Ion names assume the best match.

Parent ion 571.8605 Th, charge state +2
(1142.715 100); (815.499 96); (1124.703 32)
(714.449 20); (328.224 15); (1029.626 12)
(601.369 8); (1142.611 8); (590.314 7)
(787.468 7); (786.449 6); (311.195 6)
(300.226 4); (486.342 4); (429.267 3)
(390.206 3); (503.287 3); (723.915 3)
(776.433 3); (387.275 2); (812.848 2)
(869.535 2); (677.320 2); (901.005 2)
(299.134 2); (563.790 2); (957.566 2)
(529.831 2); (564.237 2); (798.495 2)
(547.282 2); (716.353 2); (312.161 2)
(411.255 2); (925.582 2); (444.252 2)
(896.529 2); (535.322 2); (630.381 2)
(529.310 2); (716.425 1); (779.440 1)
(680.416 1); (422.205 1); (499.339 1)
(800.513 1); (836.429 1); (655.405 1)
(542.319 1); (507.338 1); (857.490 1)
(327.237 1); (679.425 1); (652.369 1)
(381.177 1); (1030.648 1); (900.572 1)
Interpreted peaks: precursor at 1142.72 | y7 at 815.50 | y6 at 714.45 | b2 at 328.22 | y8 at 1029.63 | y5 at 601.37 | b2-NH3 at 311.20 | a2 at 300.23 | y4 at 486.34 | b3 at 429.27 | y3 at 387.28 | b7 at 869.54 | b3-H2O at 411.26
Sequence: LK(hib)TIDVIVR (90%)
PTMs: hydroxyisobutyrylation on K2
Elemental formula: C52H95N13O15
Precursor mass error: -0.5 ppm
Intensity explained: 69%
Observed mass: 1141.706 Da

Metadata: Sample source (organism): Mus musculus. Experimental condition: material: kidney. Proteolytic enzyme: trypsin. Acquisition instrument: timsTOF Pro. Fragment peaks have been charge-reduced to 1+ wherever their charge could be determined.